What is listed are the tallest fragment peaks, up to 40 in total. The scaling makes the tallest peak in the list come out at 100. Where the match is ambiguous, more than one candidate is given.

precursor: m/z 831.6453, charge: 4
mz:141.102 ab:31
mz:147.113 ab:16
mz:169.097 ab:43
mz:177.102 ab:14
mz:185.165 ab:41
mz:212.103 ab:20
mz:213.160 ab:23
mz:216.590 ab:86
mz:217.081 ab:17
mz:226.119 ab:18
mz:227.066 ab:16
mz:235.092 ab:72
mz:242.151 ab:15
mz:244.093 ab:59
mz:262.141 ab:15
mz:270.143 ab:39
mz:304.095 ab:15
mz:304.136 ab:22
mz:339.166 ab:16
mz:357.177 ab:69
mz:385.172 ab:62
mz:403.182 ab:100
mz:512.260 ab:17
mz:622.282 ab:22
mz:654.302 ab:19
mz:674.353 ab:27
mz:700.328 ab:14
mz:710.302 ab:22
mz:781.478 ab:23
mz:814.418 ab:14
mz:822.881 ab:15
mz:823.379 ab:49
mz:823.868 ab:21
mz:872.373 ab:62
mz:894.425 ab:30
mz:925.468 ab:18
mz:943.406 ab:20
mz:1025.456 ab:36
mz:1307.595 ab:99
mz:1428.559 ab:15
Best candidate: NFLHLTDKDGEQPQILLEDSSAGDDSVHDK
Conf.: low
Precursor neutral mass: 3322.552 Da
Identified fragments:
y1: 147.113
y2: 262.141
b4: 512.260
y6: 700.328
y8: 872.373
b16^2: 925.468
y9: 943.406

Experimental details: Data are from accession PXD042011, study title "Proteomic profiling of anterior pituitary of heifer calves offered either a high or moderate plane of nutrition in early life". This one is from Bos taurus. Conditions of this sample: material: anterior pituitary; time: 21 weeks of age. The sample was digested using trypsin. Spectra were recorded on Q Exactive HF using HCD fragmentation.